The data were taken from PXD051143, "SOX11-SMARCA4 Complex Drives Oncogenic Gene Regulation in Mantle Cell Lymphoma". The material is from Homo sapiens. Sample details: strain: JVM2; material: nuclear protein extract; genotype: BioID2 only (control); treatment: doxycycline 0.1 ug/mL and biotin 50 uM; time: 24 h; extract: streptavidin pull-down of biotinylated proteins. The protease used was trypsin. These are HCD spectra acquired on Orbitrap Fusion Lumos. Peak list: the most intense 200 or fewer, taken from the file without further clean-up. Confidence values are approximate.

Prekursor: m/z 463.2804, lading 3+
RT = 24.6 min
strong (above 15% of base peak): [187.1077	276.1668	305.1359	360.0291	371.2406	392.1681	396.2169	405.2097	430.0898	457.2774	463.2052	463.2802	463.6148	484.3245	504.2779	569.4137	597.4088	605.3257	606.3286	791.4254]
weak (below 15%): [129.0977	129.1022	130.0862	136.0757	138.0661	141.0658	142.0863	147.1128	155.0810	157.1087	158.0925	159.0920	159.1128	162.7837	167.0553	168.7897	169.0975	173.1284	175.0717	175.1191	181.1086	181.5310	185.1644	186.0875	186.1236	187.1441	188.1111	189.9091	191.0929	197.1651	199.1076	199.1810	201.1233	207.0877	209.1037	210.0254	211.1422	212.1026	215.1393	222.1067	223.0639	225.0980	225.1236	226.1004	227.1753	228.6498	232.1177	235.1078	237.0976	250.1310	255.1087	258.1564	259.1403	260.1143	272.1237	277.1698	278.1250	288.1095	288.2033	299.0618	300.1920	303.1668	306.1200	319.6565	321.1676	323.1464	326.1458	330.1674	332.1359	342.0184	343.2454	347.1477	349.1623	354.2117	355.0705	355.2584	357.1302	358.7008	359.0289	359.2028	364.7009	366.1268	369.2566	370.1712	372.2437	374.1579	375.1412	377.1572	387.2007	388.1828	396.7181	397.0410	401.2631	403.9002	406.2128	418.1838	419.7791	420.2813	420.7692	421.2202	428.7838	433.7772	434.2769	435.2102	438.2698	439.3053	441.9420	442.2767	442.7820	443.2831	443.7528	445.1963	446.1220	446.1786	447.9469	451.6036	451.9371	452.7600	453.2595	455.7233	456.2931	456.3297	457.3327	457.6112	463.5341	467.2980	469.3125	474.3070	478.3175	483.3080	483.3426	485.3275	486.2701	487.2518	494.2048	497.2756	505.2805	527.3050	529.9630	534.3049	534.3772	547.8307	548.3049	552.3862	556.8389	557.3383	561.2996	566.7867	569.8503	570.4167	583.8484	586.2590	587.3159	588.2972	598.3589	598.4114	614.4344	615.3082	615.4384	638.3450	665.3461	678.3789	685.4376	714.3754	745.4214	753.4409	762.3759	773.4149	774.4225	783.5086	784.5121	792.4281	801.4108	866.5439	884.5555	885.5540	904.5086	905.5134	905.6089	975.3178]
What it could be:
- RTLLIK[Carboxymethyl]TVETR | 0.75
- none of these | 0.25
Measured neutral mass: 1386.819 Da
Peak identities:
175.1191  y1
276.1668  y2
405.2097  y3
504.2779  y4
605.3257  y5
303.1668  y5++
791.4254  y6
396.2169  y6++
904.5086  y7
452.7600  y7++
258.1564  b2
371.2406  b3
186.1236  b3++
484.3245  b4
597.4088  b5
783.5086  b6
884.5555  b7
442.7820  b7++
556.8389  b9++
157.1087  y1-H2O
158.0925  y1-NH3
259.1403  y2-NH3
387.2007  y3-H2O
388.1828  y3-NH3
486.2701  y4-H2O
487.2518  y4-NH3
587.3159  y5-H2O
588.2972  y5-NH3
773.4149  y6-H2O
443.7528  y7-H2O++
354.2117  b3-NH3
467.2980  b4-NH3
866.5439  b7-H2O
433.7772  b7-H2O++
483.3080  b8-H2O++
547.8307  b9-H2O++
598.3589  b10-H2O++
343.2454  a3
456.3297  a4
569.4137  a5
457.2774  p-H2O+++
463.2802  p+++
173.1284  internal TV-CO
187.1441  internal TL-CO
199.1810  internal LL-CO
201.1233  internal TV
215.1393  internal TL
227.1753  internal LL
300.1920  internal IK[Carboxymethyl]
330.1674  internal TVE
277.1698  y2 13C
372.2437  b3 13C
396.7181  y6++ 13C
406.2128  y3 13C
434.2769  b7-H2O++ 13C
443.2831  b7++ 13C
453.2595  y7++ 13C
457.3327  a4 13C
457.6112  p-H2O+++ 13C
463.6148  p+++ 13C
485.3275  b4 13C
505.2805  y4 13C
557.3383  b9++ 13C
570.4167  a5 13C
598.4114  b5 13C
606.3286  y5 13C
774.4225  y6-H2O 13C
784.5121  b6 13C
792.4281  y6 13C
885.5540  b7 13C
905.5134  y7 13C